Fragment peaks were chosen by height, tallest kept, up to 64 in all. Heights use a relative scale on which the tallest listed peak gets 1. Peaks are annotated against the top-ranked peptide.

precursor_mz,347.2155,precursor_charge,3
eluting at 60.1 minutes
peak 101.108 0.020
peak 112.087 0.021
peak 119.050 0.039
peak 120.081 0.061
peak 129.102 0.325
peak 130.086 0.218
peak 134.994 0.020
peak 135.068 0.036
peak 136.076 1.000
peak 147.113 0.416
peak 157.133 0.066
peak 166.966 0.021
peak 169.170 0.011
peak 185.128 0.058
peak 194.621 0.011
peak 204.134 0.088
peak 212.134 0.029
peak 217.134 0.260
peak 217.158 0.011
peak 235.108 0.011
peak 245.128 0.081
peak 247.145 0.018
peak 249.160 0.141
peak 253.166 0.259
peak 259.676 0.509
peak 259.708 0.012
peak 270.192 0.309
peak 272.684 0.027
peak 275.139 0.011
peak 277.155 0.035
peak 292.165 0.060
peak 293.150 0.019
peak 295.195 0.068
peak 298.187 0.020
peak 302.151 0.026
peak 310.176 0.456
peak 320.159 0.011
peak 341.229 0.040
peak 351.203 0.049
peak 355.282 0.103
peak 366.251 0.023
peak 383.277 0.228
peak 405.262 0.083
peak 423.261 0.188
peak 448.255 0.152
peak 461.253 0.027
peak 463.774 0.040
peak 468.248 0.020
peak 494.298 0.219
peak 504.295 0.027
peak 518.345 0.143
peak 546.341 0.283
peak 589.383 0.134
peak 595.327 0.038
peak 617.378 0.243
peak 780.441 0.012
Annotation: 136.076 imm Y, 310.176 y(2)+, 147.113 y(1)+, 129.102 y(1)-H2O+, 270.192 b(2)+, 546.341 b(4)+, 253.166 b(2)-NH3+, 617.378 b(5)+, 383.277 b(3)+, 494.298 y(4)+, 130.086 y(1)-NH3+, 423.261 y(3)+, 518.345 a(4)+, 249.160 internal LY-CO, 589.383 a(5)+, 355.282 a(3)+, 157.133 internal AL-CO, 292.165 y(2)-H2O+, 185.128 internal AL, 463.774 y(7)++, 277.155 internal LY, 212.134 y(3)++, 504.295 internal RLYA, 366.251 b(3)-NH3+, 112.087 imm R-NH3, 101.108 imm K, 293.150 y(2)-NH3+, 235.108 internal YA
Top hit: LRLYALYK (confidence 0.99)
Formula: C51H82N12O11 | Calculated mass: 1038.6226 Da | Backbone bonds with an ion: 7 of 7 | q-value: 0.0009 | Protein: Enoyl-CoA delta isomerase 2 (Eci2, Q9WUR2) | Species: Mus musculus | Neutral mass: 1038.625 Da | Residues the ladder does not order: none

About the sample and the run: The specimen is from Mus musculus. Sample details: strain: C57BL/10J; extract: SDS lysate, MED FASP LysC and trypsin digest. The proteins underwent trypsin digestion. Fragmentation by HCD; spectra measured on Q Exactive HF.